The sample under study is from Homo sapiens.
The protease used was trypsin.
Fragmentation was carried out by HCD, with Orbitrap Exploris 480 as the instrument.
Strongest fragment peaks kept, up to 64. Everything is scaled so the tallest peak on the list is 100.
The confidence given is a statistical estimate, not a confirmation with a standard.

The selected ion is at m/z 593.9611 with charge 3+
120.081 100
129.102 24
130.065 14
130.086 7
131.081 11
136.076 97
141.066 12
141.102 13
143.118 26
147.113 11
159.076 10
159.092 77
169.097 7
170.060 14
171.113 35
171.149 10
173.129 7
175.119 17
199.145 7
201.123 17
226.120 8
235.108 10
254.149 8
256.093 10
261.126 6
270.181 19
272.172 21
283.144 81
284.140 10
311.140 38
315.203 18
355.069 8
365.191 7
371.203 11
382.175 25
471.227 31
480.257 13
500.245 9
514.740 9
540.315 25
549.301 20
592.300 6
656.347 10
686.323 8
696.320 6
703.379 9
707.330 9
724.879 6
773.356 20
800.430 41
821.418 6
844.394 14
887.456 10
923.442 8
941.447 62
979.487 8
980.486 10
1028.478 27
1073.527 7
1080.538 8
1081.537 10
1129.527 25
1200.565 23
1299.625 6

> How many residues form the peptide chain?
16 amino acid residues.

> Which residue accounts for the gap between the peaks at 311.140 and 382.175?
The step is 71.035; alanine (A) has residue mass 71.037 and matches it.

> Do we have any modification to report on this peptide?
No, nothing to report.

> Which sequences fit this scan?
FYAVVATSPASWESHK
Probability correct: 99%

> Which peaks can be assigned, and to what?
120.081 [Imm-F], 129.102 [y1-H2O], 130.086 [y1-NH3], 131.081 [int. AS-CO], 136.076 [Imm-Y], 141.066 [int. AS-H2O], 141.102 [int. PA-CO], 143.118 [int. AV-CO], 147.113 [y1], 159.076 [int. AS], 159.092 [Imm-W], 169.097 [int. PA], 171.113 [int. AV], 171.149 [int. VV-CO], 199.145 [int. VV], 235.108 [int. YA], 270.181 [int. AVV], 283.144 [a2], 311.140 [b2], 371.203 [y3], 382.175 [b3], 471.227 [y8^2+], 500.245 [y4], 514.740 [y9^2+], 686.323 [y5], 773.356 [y6], 821.418 [b8-H2O], 844.394 [y7], 923.442 [y8-H2O], 941.447 [y8], 1028.478 [y9], 1129.527 [y10], 1200.565 [y11], 1299.625 [y12]

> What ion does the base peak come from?
The peak at m/z 120.081 comes from Imm-F, that is, the immonium ion of phenylalanine.

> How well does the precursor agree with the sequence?
Calculation gives m/z 593.9615, hence an error of -0.7 ppm.

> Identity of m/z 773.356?
Peak at m/z 773.356, assigned y6: the last 6 residues (SWESHK), charge 1+.